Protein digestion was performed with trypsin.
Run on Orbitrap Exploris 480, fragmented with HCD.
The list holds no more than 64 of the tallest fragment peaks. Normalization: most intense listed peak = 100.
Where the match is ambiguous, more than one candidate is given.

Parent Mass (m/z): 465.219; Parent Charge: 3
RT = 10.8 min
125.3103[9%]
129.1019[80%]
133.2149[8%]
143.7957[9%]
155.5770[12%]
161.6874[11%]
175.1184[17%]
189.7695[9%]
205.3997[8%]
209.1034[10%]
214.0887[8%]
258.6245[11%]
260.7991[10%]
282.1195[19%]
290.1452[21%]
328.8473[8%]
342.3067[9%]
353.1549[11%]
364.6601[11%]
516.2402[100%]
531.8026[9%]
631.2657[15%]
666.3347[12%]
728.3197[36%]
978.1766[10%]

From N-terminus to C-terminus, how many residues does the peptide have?
Its length is 13 residues.

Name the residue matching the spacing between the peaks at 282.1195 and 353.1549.
Observed 71.0354, residue mass 71.0371, matched to alanine (A).

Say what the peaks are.
175.1184 (y_1 +R), 290.1452 (y_2 +D), 516.2402 (y_4 +PE), 258.6245 (y_4++), 631.2657 (y_5 +D), 728.3197 (y_6 +P), 364.6601 (y_6++), 282.1195 (b_3 +SGH), 353.1549 (b_4 +A), 666.3347 (b_7 +NAK), 209.1034 (int(HA))

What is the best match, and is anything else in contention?
1. SGHANAKPDPEDR (almost certain)